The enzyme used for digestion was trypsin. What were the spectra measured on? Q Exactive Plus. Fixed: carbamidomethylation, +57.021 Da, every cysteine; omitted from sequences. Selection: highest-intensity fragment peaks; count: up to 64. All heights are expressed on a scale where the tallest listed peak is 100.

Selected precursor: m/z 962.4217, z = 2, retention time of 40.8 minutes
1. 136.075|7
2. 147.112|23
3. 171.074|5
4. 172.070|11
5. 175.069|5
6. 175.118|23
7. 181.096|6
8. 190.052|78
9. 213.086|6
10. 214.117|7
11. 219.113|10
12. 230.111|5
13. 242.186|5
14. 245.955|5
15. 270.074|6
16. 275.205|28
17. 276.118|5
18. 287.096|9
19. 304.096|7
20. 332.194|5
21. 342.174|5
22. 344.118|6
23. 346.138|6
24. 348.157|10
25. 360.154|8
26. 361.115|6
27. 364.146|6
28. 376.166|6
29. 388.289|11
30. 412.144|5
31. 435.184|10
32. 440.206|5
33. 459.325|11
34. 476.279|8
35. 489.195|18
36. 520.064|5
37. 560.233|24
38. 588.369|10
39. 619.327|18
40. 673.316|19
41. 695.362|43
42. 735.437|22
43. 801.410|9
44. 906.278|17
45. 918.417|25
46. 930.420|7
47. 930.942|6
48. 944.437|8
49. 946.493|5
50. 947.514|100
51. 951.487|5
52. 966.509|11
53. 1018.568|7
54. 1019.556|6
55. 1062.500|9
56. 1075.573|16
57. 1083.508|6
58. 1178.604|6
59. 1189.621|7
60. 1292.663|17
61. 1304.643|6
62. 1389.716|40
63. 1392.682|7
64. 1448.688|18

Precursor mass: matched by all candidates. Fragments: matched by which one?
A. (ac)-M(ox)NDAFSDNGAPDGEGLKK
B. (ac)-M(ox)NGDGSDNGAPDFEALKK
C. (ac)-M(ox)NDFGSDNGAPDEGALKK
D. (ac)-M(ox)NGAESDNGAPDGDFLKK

Answer: B, (ac)-M(ox)NGDGSDNGAPDFEALKK. Matched b and y ions: 5 for A, 16 for B, 6 for C and 6 for D.

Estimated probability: 99%
Peak annotations:
| m/z | ion |
|---|---|
| 147.11 | y1 |
| 275.21 | y2 |
| 388.29 | y3 |
| 459.33 | y4 |
| 588.37 | y5 |
| 735.44 | y6 |
| 947.51 | y8 |
| 1018.57 | y9 |
| 1075.57 | y10 |
| 1189.62 | y11 |
| 1304.64 | y12 |
| 1448.69 | y14 |
| 190.05 | b1 |
| 304.10 | b2 |
| 361.12 | b3 |
| 906.28 | b9 |
| 412.14 | b4-CH4SO |
| 930.42 | precursor-CH4SO(2+) |
| 172.07 | int NG |
| 213.09 | int PD |
| 242.19 | int LK |
| 287.10 | int NGD |
| 344.12 | int NGDG |
| 348.16 | int FEA |
| 360.15 | int PDF |
| 489.20 | int PDFE |
| 560.23 | int PDFEA |
| 673.32 | int PDFEAL |